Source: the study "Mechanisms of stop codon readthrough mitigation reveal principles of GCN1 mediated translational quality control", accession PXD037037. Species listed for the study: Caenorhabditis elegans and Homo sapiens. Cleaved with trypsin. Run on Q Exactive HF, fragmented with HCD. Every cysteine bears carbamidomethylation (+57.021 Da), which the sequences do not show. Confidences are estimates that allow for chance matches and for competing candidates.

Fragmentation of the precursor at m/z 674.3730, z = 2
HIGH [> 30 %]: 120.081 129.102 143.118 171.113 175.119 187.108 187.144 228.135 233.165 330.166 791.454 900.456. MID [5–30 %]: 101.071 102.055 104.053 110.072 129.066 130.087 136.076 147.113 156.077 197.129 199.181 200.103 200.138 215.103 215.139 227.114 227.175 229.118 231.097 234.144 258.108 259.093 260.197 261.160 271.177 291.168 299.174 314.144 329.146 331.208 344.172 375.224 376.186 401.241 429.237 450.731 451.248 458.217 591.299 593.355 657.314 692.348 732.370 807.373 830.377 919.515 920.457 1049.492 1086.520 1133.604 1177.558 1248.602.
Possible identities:
1. TLDVQPTPHLAR 0.99
Mods: none
Elemental formula: C59H98N18O18
Precursor error: +0.6 ppm
Intensity explained: 31%
Bonds covered: 6 of 11
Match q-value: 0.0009
Neutral mass: 1346.731 Da
Peak assignments: 175.119: y1+ | 593.355: y5+ | 791.454: y7+ | 919.515: y8+ | 1133.604: y10+ | 215.139: b2+ | 330.166: b3+ | 429.237: b4+ | 451.248: y8-H2O++ | 197.129: b2-H2O+ | 187.144: a2+ | 401.241: a4+ | 101.071: immonium Q | 110.072: immonium H
Probably mixed in: VAGAELDTSEDLK/2 at m/z 674.34, with 147.113: y1+ | 171.113: b2+ | 228.135: b3+ | 260.197: y2+ | 299.174: b4+ | 375.224: y3+ | 591.299: y5+ | 692.348: y6+ | 807.373: y7+ | 920.457: y8+ | 1177.558: y11+ | 1248.602: y12+